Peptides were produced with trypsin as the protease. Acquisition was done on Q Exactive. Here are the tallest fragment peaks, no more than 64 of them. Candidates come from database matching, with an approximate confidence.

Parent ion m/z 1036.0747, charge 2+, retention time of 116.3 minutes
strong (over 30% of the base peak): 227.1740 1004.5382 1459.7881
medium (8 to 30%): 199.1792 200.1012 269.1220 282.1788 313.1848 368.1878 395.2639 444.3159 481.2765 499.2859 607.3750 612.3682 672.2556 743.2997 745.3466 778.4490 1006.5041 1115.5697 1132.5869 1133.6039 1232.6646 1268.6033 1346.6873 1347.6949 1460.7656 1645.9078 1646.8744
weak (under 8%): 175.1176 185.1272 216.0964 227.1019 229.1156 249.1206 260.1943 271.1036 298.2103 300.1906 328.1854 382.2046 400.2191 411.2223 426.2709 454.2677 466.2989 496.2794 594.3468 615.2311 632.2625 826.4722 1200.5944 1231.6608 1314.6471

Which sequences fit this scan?
IIAQSVLDVQPEGNYAIIK
Estimated probability: 99%
Other possibilities: nothing close

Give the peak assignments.
int IA (185.1272), a2 (199.1792), int AQ (200.1012), int QS (216.0964), int PE (227.1019), b2 (227.1740), int LD (229.1156), y2 (260.1943), int SVL-H2O (282.1788), b3 (298.2103), int SVL (300.1906), int IAQ (313.1848), int VLD (328.1854), int IAQS (400.2191), b4 (426.2709), y4 (444.3159), b5-NH3 (496.2794), b6-H2O (594.3468), y5 (607.3750), b6 (612.3682), int PEGNYA (632.2625), y7 (778.4490), y9 (1004.5382), y10-NH3 (1115.5697), y10 (1132.5869), y11 (1231.6608), y11 13C (1232.6646), y12 (1346.6873), y12 13C (1347.6949), y13 (1459.7881)

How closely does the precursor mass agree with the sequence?
The mass error is -0.6 ppm, as the calculated m/z is 1036.0753.

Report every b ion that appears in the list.
b2, b3, b4 and b6.

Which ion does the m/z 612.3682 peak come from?
m/z 612.3682 is identified as b6, representing the first 6 residues (IIAQSV), charge 1+.

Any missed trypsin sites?
No, none.